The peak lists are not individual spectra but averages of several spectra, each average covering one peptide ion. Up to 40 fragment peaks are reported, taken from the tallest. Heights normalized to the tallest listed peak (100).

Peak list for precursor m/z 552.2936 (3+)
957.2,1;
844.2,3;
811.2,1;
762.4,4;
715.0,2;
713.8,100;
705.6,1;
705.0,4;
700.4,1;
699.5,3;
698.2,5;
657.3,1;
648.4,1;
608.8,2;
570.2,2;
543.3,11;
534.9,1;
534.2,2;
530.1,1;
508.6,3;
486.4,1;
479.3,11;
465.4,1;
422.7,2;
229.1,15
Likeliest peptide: YHFPEGLLQMPIPL (almost certain, 99%)
Mods: none | Calculated mass: 1653.8589 Da | Explained intensity: 85% | Bond coverage: 6 of 13 | Residues the ladder does not order: Y1-L7, P11-I12
Peak identities: 229.1 = y2, 570.2 = y5, 698.2 = y6, 844.2 = b7, 479.3 = b8(2+), 543.3 = b9(2+), 608.8 = b10(2+), 713.8 = b12(2+), 762.4 = b13(2+)

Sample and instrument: The sample was obtained from Gallus gallus. Fragmentation method: CID. The fragment scans are low resolution (about ±0.5 m/z).